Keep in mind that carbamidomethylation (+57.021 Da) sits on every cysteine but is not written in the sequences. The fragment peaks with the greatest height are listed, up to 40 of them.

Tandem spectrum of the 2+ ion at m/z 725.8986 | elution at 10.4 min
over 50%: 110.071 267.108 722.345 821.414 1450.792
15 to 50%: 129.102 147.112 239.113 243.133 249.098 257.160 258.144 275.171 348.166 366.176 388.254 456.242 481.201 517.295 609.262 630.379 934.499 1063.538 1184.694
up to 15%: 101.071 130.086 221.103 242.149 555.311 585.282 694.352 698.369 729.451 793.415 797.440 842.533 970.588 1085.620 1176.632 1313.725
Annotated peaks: b2 (267.108), b7 (821.414), imm H (110.071), b6 (722.345), prec (1450.792), b9 (1063.538), b8 (934.499), y2-NH3 (258.144), a2 (239.113), b3-H2O (348.166), y3 (388.254), b5 (609.262), y5 (630.379), y1 (147.112), y10 (1184.694), y2 (275.171), y4 (517.295), b4 (481.201), y2-H2O (257.160), b2-H2O (249.098), y1-H2O (129.102), internal-VDQL (456.242), internal-LE (243.133), b3 (366.176), y6 (729.451), y1-NH3 (130.086), y11 (1313.725), internal-QL (242.149), y9 (1085.620), a6 (694.352), y7 (842.533), y8 (970.588), imm Q (101.071), b10 (1176.632), a7 (793.415)
ID: HEVDQLVLELQK
Est. probability: 0.99
Modified residues: none | Chemical formula: C64H107N17O21 | Monoisotopic mass: 1449.7827 Da | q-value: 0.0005 | Measured neutral mass: 1449.783 Da | Stretches of unproven order: none

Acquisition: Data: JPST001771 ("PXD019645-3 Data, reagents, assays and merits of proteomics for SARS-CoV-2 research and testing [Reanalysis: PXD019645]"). The sample: material: cells. Proteolytic enzyme: trypsin. The spectra were recorded on Orbitrap Fusion Lumos.